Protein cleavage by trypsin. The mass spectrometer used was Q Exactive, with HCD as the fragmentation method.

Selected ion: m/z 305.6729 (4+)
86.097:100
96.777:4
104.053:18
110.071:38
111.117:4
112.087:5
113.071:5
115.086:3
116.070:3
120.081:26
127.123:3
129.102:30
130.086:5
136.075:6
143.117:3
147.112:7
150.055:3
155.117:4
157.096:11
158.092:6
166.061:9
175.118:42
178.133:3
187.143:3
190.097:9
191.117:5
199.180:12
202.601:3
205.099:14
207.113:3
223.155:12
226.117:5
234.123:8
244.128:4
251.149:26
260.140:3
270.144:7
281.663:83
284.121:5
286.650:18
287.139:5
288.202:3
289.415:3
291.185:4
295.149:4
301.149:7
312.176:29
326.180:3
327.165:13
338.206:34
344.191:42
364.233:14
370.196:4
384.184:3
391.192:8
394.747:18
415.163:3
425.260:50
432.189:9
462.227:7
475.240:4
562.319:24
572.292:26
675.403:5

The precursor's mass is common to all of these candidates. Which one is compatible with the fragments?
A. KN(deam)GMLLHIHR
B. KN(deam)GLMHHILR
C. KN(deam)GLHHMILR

A. The counts of b and y ions that match are 11 for A, 6 for B and 4 for C.

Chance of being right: 98%
Peaks accounted for: 86.097 immonium L/I; 281.663 y4 2+; 425.260 y3; 175.118 y1; 110.071 immonium H; 338.206 y5 2+; 312.176 y2; 251.149 int LH; 562.319 y4; 104.053 immonium M; 394.747 y6 2+; 364.233 int LLH; 223.155 int LH-CO; 432.189 b4; 301.149 b3; 158.092 y1-NH3; 675.403 y5; 284.121 b3-NH3; 226.117 b2-H2O; 112.087 immonium R-NH3; 244.128 b2; 295.149 y2-NH3; 415.163 b4-NH3